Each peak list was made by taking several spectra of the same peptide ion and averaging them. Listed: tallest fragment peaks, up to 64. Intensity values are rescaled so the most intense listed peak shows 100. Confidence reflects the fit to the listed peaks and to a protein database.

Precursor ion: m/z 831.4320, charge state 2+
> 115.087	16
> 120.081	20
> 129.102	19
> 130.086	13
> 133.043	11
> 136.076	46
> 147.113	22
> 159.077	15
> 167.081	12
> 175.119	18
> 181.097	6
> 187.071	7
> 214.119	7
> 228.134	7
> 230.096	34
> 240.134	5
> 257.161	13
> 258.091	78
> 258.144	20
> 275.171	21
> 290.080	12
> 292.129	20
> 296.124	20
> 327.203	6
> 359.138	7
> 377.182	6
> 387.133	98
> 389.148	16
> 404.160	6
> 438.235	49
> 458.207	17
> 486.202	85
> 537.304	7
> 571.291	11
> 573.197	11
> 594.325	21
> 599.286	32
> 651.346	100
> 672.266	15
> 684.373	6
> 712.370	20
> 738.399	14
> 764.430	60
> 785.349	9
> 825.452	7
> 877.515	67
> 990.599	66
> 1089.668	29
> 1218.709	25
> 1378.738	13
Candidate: DAPC(cam)EVILLGGVYQK, very strong, 99%
Explained intensity: 88%
Protein match: Uncharacterized HTH-type transcriptional regulator YciT (yciT, P76034)
Protein's organism: Escherichia coli
Order not fixed by the main ion series: D1-A2
Interpreted peaks:
m/z 651.35: y6+
m/z 387.13: PC(cam)E internal
m/z 486.20: PC(cam)EV internal
m/z 258.09: PC(cam) internal
m/z 877.52: y8+
m/z 990.60: y9+
m/z 764.43: y7+
m/z 438.24: y3+
m/z 136.08: imm(Y)
m/z 230.10: PC(cam)-CO internal
m/z 599.29: PC(cam)EVI internal
m/z 1089.67: y10+
m/z 1218.71: y11+
m/z 147.11: y1+
m/z 594.33: y5+
m/z 275.17: y2+
m/z 258.14: y2-NH3+
m/z 712.37: PC(cam)EVIL internal
m/z 292.13: YQ internal
m/z 129.10: y1-H2O+
m/z 389.15: C(cam)EV internal
m/z 672.27: b6+
m/z 159.08: a2+
m/z 738.40: y13++
m/z 257.16: y2-H2O+
m/z 1378.74: y12+
m/z 130.09: y1-NH3+
m/z 290.08: C(cam)E internal
m/z 573.20: b5+
m/z 133.04: imm(C(cam))
m/z 785.35: b7+
m/z 537.30: y4+
m/z 214.12: GGV internal
m/z 228.13: LGG internal
m/z 187.07: b2+
m/z 327.20: LGGV internal
m/z 377.18: GGVY internal

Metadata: Sampled organism(s): Escherichia coli. Fragmentation used: HCD.